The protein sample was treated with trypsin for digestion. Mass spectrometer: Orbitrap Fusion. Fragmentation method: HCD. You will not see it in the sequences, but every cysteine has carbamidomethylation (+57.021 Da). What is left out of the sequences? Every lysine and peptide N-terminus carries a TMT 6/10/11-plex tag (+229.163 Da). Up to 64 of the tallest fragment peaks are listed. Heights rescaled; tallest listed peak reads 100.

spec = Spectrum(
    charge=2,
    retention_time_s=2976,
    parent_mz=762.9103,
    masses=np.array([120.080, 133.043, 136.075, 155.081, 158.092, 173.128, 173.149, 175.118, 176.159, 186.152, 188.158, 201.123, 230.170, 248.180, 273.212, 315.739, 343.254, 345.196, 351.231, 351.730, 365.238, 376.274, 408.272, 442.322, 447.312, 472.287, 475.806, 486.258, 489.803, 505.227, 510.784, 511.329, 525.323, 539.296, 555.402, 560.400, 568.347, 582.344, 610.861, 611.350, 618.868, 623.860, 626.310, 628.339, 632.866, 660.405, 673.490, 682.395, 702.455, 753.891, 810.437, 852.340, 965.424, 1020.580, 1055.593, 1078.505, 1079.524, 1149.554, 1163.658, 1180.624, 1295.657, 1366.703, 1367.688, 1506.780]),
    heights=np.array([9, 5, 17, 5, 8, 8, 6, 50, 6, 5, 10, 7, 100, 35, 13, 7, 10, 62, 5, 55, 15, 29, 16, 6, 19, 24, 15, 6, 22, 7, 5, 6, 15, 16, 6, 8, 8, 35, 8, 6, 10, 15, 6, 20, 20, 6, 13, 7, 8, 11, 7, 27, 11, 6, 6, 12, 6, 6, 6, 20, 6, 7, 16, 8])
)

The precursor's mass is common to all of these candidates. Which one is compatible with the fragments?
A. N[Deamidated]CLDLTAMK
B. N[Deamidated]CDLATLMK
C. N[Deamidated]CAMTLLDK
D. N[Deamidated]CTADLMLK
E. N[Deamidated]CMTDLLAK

E fits best. Matched b and y ions by option: 6 for A, 6 for B, 6 for C, 6 for D and 10 for E.

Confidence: 99%
Peak labels: 133.043 -> Imm-C(cam) | 230.170 -> tag ion | 345.196 -> b1 | 376.274 -> y1 | 447.312 -> y2 | 505.227 -> b2 | 560.400 -> y3 | 852.340 -> b5 | 965.424 -> b6 | 1078.505 -> b7 | 1149.554 -> b8 | 1180.624 -> y8